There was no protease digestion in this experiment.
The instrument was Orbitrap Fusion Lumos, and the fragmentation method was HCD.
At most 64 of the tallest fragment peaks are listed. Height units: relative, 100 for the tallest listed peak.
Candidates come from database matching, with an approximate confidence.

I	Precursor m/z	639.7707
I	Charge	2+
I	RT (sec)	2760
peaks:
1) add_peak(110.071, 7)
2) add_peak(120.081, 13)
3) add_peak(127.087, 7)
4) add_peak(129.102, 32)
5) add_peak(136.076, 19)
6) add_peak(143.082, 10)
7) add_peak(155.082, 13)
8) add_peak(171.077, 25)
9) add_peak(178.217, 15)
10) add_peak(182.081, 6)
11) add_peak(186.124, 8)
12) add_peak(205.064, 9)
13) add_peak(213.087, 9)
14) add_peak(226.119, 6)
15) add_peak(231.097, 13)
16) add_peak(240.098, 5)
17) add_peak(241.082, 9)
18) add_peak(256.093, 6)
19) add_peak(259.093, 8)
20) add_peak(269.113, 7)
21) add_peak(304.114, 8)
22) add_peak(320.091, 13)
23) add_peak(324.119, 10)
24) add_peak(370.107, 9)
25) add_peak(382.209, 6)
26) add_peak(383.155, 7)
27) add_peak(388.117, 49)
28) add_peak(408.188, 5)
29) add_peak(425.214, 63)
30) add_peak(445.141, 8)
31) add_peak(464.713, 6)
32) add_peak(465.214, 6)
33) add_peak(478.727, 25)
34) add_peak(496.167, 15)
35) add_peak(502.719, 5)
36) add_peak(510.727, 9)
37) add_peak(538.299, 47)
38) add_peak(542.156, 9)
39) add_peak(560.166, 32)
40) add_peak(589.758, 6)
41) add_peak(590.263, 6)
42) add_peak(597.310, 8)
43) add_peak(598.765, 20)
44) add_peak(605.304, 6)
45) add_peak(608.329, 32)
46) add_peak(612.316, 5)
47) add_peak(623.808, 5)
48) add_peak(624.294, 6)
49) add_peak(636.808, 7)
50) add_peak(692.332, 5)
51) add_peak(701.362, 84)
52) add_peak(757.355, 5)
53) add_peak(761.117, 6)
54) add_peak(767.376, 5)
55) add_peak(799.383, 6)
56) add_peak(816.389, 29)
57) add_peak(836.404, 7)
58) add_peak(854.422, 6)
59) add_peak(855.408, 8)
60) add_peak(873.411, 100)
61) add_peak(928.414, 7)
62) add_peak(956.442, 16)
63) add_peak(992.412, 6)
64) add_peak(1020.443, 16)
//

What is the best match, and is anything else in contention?
1. EEM(ox)GDYIRSY - 99%

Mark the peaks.
136.076 immonium Y
182.081 y1
205.064 int(M(ox)G)
231.097 a2
241.082 b2-H2O
259.093 b2
269.113 y2
320.091 int(M(ox)GD)
388.117 b3-H2O
408.188 y3-NH3
425.214 y3
445.141 b4-H2O
478.727 y8-CH4SO^2
510.727 y8^2
538.299 y4
560.166 b5-H2O
701.362 y5
816.389 y6
855.408 y7-H2O
873.411 y7
956.442 y8-CH4SO
992.412 b8-H2O
1020.443 y8

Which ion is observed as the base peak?
Ion y7 is the peak at m/z 873.411: the last 7 residues (GDYIRSY), charge 1+.